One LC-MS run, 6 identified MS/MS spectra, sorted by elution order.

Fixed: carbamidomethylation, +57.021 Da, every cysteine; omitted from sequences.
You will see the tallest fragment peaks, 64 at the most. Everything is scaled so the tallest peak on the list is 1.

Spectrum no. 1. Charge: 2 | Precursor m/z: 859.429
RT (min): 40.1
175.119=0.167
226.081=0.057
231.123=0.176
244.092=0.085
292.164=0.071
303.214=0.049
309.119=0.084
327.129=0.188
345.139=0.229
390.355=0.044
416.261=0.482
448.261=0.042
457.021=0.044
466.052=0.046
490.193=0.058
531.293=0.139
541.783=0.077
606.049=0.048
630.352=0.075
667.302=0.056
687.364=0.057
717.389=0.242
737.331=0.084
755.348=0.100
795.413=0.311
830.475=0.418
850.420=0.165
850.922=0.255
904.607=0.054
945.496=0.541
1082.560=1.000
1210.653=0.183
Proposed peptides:
- ENTYKHDISVDIQR	99%
Formula: C73H116N22O26; Bonds covered: 11 of 13; Taxon: Salmo salar
Marked peaks: y1 at 175.12 | y3 at 416.26 | y4 at 531.29 | y5 at 630.35 | y6 at 717.39 | y7 at 830.48 | y8 at 945.50 | y9 at 1082.56 | y9^2+ at 541.78 | y10 at 1210.65 | y11^2+ at 687.36 | b2 at 244.09 | b3 at 345.14 | b2-H2O at 226.08 | b3-H2O at 327.13 | b4-H2O at 490.19 | b6-H2O at 755.35 | precursor-H2O^2+ at 850.42 | precursor-NH3^2+ at 850.92 | YK internal at 292.16

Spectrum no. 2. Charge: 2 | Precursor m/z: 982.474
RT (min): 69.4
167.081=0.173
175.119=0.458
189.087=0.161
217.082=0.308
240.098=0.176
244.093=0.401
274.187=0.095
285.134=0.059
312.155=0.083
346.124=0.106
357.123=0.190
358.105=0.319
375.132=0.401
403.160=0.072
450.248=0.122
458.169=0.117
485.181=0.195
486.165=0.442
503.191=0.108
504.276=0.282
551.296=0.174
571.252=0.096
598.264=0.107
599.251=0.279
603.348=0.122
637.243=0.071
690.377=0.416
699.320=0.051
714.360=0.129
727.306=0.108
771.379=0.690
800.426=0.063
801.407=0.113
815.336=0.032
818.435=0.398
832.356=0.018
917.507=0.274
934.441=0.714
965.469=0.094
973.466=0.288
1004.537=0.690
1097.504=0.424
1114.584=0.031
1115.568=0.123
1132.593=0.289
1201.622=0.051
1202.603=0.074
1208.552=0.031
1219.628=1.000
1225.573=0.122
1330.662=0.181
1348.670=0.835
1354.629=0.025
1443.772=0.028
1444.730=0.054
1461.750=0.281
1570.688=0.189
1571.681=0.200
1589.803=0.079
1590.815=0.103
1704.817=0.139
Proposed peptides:
- QMDQLESQSVQSVETVR	99%
Formula: C79H134N24O32S; Bonds covered: 13 of 16; Taxon: Salmo salar
Marked peaks: y1 at 175.12 | y2 at 274.19 | y4 at 504.28 | y5 at 603.35 | y6 at 690.38 | y7 at 818.44 | y8 at 917.51 | y9 at 1004.54 | y10 at 1132.59 | y11 at 1219.63 | y12 at 1348.67 | y13 at 1461.75 | y14 at 1589.80 | b3 at 375.13 | b4 at 503.19 | b7 at 832.36 | y7-H2O at 800.43 | y7-NH3 at 801.41 | y8-H2O^2+ at 450.25 | y10-H2O at 1114.58 | y10-NH3 at 1115.57 | y11-H2O at 1201.62 | y11-NH3 at 1202.60 | y12-H2O at 1330.66 | y13-NH3 at 1444.73 | b3-H2O at 357.12 | b3-NH3 at 358.11 | b4-H2O at 485.18 | b4-NH3 at 486.17 | b5-H2O at 598.26 | b5-NH3 at 599.25 | b6-H2O at 727.31 | precursor-H2O^2+ at 973.47 | ES-CO internal at 189.09 | ES internal at 217.08 | DQ internal at 244.09 | y14 M+1 at 1590.82

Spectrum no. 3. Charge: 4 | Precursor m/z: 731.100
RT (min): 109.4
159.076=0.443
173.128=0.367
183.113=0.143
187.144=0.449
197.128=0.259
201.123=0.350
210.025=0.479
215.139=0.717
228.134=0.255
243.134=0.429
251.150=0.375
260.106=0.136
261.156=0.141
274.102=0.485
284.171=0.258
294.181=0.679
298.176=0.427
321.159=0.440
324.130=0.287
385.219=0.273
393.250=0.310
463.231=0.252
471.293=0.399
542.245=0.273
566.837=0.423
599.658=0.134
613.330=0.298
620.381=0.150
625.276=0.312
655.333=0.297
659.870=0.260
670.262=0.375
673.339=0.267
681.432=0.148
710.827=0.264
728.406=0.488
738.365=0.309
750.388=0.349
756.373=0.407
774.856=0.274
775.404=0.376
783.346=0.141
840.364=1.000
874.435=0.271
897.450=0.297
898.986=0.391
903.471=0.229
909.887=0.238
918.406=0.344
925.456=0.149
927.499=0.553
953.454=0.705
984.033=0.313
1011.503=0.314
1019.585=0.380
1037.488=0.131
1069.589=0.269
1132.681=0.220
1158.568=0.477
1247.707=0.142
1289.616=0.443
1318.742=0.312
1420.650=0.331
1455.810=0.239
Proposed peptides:
- LEDTTITLTVGNDGAMMFNFHEVTHK	90%
Formula: C127H197N33O42S2; Bonds covered: 12 of 25
Marked peaks: y2 at 284.17 | y3 at 385.22 | y5 at 613.33 | y6 at 750.39 | y7 at 897.45 | y8 at 1011.50 | y9 at 1158.57 | y10 at 1289.62 | y11 at 1420.65 | y11^2+ at 710.83 | y13^2+ at 774.86 | b2 at 243.13 | b6 at 673.34 | b5-H2O at 542.25 | b6-H2O at 655.33 | b7-H2O at 756.37 | a2 at 215.14 | GAM internal at 260.11

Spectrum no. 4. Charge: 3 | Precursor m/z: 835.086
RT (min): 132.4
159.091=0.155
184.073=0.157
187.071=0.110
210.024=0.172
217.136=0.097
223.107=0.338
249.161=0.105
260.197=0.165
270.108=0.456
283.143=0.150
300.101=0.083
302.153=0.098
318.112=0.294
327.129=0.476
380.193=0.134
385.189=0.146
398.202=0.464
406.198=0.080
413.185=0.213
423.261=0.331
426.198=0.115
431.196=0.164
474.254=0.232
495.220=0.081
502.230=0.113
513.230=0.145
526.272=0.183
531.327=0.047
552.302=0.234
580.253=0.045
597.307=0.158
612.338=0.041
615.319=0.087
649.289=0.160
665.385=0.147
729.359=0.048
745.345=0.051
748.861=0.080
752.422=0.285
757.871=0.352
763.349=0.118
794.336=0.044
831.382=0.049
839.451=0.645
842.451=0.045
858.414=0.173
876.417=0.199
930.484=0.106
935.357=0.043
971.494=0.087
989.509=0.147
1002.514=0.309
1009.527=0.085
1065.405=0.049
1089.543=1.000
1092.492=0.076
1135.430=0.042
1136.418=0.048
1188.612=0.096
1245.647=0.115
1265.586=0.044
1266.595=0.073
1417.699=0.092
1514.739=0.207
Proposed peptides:
- EGMILAFGGLPGDGVSYSSIEYLK	99%
Formula: C114H175N25O36S; Bonds covered: 17 of 23; Taxon: Salmo salar
Marked peaks: y2 at 260.20 | y3 at 423.26 | y4 at 552.30 | y5 at 665.39 | y6 at 752.42 | y7 at 839.45 | y8 at 1002.51 | y9 at 1089.54 | y10 at 1188.61 | y11 at 1245.65 | y13 at 1417.70 | y14 at 1514.74 | y14^2+ at 757.87 | b2 at 187.07 | b3 at 318.11 | b4 at 431.20 | b6 at 615.32 | b9 at 876.42 | b10 at 989.51 | y14-H2O^2+ at 748.86 | b3-H2O at 300.10 | b4-H2O at 413.19 | b5-H2O at 526.27 | b6-H2O at 597.31 | b9-H2O at 858.41 | b10-H2O at 971.49 | PGD internal at 270.11 | GMI internal at 302.15 | PGDG internal at 327.13 | IEY internal at 406.20 | PGDGV internal at 426.20 | PGDGVS internal at 513.23

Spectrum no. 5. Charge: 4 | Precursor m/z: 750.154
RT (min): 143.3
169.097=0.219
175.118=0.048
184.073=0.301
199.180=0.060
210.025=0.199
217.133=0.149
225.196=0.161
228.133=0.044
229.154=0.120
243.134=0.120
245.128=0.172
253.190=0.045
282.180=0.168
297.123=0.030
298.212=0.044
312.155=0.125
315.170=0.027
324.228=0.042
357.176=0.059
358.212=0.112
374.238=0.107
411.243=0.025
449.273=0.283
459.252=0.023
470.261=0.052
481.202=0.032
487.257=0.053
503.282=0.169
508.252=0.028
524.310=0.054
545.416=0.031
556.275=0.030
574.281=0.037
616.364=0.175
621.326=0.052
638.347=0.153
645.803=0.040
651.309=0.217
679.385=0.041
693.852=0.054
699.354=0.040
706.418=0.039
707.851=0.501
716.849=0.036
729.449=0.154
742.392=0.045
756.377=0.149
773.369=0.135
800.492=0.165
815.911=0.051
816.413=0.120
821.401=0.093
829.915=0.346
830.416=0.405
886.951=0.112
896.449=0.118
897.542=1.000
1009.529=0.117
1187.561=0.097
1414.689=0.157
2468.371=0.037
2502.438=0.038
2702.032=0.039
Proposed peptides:
- YDKNTDSHLINLPFLESLPAILENIK	90%
Formula: C137H217N33O42; Bonds covered: 12 of 25; Taxon: Salmo salar
Marked peaks: y3 at 374.24 | y4 at 503.28 | y5 at 616.36 | y6 at 729.45 | y7 at 800.49 | y8 at 897.54 | y8^2+ at 449.27 | b8^2+ at 481.20 | b10 at 1187.56 | b11^2+ at 651.31 | b12 at 1414.69 | b12^2+ at 707.85 | b13^2+ at 756.38 | b14^2+ at 829.92 | b14-NH3^2+ at 821.40 | PA internal at 169.10 | PF-CO internal at 217.13 | IN internal at 228.13 | LE internal at 243.13 | PF internal at 245.13 | LPA internal at 282.18 | AIL internal at 298.21 | LEN internal at 357.18 | LPF internal at 358.21 | ILEN internal at 470.26 | PFLE internal at 487.26 | PAILE internal at 524.31 | PAILEN internal at 638.35 | b14^2+ M+1 at 830.42

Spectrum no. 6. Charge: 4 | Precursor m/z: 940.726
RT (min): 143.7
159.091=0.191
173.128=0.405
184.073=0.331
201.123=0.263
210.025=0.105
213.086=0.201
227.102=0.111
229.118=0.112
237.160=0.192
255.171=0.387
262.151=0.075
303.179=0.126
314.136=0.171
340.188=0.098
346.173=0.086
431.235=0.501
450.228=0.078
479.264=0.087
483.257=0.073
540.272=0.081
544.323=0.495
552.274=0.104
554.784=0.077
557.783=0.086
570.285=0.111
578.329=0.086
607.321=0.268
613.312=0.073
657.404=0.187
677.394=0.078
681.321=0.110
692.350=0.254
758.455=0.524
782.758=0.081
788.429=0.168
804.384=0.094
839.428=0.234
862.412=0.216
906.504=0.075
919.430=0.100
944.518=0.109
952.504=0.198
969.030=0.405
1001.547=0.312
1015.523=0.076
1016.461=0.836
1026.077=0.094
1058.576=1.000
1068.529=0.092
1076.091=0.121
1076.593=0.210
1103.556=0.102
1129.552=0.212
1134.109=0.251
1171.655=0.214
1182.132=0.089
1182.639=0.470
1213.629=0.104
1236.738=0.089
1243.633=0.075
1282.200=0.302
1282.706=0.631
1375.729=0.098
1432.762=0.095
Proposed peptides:
- INPSASLSSPPLNGVVEVYCDQGGFLGGWTLIQQR	90%
Formula: C167H259N45O52S; Bonds covered: 13 of 34; Taxon: Salmo salar
Marked peaks: y2 at 303.18 | y3 at 431.24 | y4 at 544.32 | y5 at 657.40 | y6 at 758.46 | y7 at 944.52 | y8 at 1001.55 | y9 at 1058.58 | y10 at 1171.66 | y12 at 1375.73 | y13 at 1432.76 | b5 at 483.26 | b6 at 570.29 | b6-H2O at 552.27 | b9-H2O at 839.43 | PPLNG internal at 479.26 | PPLNGV internal at 578.33 | immonium W at 159.09

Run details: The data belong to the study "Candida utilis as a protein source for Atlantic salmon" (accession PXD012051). Sample organism: Salmo salar. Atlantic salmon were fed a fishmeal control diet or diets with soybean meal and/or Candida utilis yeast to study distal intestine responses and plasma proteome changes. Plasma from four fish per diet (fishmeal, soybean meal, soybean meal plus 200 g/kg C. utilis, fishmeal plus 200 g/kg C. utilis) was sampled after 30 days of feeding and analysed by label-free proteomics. Conditions of this sample: material: blood plasma. Digest: trypsin. Instrument = Q Exactive.